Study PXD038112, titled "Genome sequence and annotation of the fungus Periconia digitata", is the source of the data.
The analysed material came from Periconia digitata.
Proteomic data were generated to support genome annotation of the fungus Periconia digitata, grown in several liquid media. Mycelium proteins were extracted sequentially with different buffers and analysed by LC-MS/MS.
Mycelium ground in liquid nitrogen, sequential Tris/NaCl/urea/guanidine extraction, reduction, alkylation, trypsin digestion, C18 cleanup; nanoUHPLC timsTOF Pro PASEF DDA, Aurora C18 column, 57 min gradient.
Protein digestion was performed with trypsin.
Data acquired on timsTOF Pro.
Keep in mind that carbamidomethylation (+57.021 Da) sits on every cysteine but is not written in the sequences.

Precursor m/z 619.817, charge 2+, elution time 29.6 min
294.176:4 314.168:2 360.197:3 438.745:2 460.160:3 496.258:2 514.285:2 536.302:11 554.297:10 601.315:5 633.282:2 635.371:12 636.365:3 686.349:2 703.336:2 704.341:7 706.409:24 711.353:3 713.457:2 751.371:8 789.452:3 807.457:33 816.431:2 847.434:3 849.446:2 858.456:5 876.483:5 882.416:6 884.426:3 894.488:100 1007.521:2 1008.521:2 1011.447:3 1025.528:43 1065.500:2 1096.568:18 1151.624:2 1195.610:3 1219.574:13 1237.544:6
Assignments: 294.18 -> y2; 438.75 -> y8-H2O++; 536.30 -> y4; 635.37 -> y5; 703.34 -> b8; 706.41 -> y6; 789.45 -> y7-H2O; 807.46 -> y7; 816.43 -> b9; 876.48 -> y8-H2O; 894.49 -> y8; 1007.52 -> y9-H2O; 1008.52 -> y9-H2O M+1; 1025.53 -> y9; 1096.57 -> y10
Call: AAAMSTAVLEFK - very high, 99%
Modifications: none | Chemical formula: C55H91N13O17S | Explained intensity: 72% | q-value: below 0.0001 | From protein: Carnitine O-acetyltransferase, mitochondrial (PDIGIT_LOCUS4247, A0A9W4U855) | Position in protein: 165-176 | Organism: Periconia digitata | Neutral mass: 1237.619 Da | Stretches of unproven order: F11-K12